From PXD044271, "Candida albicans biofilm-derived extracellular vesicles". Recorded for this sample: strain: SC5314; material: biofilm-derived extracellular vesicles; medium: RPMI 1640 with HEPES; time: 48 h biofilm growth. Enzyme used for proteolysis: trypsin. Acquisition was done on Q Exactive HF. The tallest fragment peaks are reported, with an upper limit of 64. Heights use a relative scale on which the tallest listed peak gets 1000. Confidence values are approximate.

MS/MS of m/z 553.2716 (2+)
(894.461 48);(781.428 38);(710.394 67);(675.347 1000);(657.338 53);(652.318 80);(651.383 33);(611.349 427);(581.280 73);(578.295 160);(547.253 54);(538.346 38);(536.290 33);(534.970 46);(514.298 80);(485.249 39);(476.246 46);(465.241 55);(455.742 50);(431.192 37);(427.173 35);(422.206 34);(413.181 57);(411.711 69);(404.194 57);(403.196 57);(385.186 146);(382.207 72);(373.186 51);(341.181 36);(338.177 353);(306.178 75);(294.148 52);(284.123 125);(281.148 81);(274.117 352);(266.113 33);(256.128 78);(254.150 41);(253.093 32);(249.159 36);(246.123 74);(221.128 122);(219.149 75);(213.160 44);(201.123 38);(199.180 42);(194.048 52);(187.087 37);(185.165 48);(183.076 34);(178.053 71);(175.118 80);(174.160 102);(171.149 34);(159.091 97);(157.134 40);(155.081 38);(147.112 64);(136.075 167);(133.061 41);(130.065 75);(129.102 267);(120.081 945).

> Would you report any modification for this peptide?
Yes, this peptide carries cyclisation to pyroglutamate on the N-terminus and oxidation on M9.

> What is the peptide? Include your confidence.
[Gln->pyro-Glu]-QATFPGVQM[Oxidation]K
Certainty: near certain

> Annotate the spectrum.
147.112,y1
294.148,y2
422.206,y3
578.295,y5
675.347,y6
338.177,y6++
411.711,y7++
183.076,b2
284.123,b3
431.192,b4
129.102,y1-H2O
404.194,y3-H2O
514.298,y5-CH4SO
611.349,y6-CH4SO
306.178,y6-CH4SO++
403.196,y7-NH3++
266.113,b3-H2O
413.181,b4-H2O
155.081,a2
256.128,a3
254.150,int PGV
382.207,int PGVQ
120.081,Imm-F